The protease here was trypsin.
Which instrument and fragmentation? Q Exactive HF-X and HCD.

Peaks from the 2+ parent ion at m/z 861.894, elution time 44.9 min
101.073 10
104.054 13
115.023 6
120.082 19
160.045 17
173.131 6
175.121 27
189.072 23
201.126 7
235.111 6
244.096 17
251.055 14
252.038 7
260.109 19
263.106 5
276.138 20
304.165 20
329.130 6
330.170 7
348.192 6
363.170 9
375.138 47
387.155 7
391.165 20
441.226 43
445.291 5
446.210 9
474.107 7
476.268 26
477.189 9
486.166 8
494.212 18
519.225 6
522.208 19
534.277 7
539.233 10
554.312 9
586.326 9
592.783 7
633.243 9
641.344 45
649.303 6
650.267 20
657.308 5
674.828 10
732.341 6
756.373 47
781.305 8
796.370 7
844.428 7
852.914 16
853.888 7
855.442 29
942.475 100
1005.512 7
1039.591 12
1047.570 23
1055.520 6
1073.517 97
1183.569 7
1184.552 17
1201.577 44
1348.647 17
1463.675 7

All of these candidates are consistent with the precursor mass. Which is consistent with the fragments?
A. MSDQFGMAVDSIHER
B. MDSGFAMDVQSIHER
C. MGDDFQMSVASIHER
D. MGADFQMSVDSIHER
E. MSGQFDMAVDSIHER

MGADFQMSVDSIHER, choice D. Count the b and y ions that match: 8 for A, 6 for B, 7 for C, 21 for D and 8 for E.

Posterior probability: 99%
Peaks accounted for:
101.073  imm(Q)
104.054  imm(M)
120.082  imm(F)
173.131  int SI-CO
175.121  y(1)
189.072  b(2)
201.126  int SI
235.111  int DF-CO
244.096  int GAD
260.109  b(3)
263.106  int DF
276.138  int FQ
304.165  y(2)
375.138  b(4)
391.165  int DFQ
441.226  y(3)
446.210  int QMSV
494.212  a(5)
522.208  b(5)
554.312  y(4)
592.783  y(10)-NH3++
633.243  b(6)-NH3
641.344  y(5)
650.267  b(6)
674.828  y(11)++
732.341  y(12)++
756.373  y(6)
781.305  b(7)
796.370  y(14)++
855.442  y(7)
942.475  y(8)
1073.517  y(9)
1183.569  y(10)-H2O
1184.552  y(10)-NH3
1201.577  y(10)
1348.647  y(11)
1463.675  y(12)